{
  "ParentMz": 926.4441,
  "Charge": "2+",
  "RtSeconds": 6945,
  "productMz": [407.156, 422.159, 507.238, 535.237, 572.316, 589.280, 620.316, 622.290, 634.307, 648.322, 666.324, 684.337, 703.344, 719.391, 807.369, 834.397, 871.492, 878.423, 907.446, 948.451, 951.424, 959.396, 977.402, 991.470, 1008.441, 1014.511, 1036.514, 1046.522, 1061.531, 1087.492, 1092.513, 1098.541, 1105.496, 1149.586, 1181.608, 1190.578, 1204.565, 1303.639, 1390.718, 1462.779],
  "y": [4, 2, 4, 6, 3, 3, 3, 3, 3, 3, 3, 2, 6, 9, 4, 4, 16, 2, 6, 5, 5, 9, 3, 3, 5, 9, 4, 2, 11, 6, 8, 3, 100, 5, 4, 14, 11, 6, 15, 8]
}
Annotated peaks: 622.290 = y5, 807.369 = y8 +GGA, 951.424 = y10 +GS, 1008.441 = y11 +G, 1105.496 = y12 +P, 1204.565 = y13 +V, 535.237 = b5, 648.322 = b6 +L, 1087.492 = y12-H2O, 507.238 = a5
Proposed peptide: IGC[+57.0215]GFLVPGGSGGASIC[+57.0215]DK [probable, 90%]
Chemical formula: C78H126N22O26S2
Mass error: +4.4 ppm
Matched intensity: 45%
Cleavages seen: 7 of 18
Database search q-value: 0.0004
Source protein: Outer membrane, OMP85 family protein (BN1205_043700, B6KIE3)
Taxon: Toxoplasma gondii
Precursor neutral mass: 1850.874 Da
Order taken from the database: I1-F5, G10-S11, G12-A14, S15-K19
Apparently also in the isolation window: YEEELEINDFPQTAR (2+), giving 422.159 = b3, 572.316 = y5, 719.391 = y6, 948.451 = y8, 1190.578 = y10

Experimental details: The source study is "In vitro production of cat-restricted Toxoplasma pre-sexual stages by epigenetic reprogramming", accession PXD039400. Species in the dataset: Homo sapiens and Toxoplasma gondii RH. Proteolysis: trypsin. Data acquired on Q Exactive HF.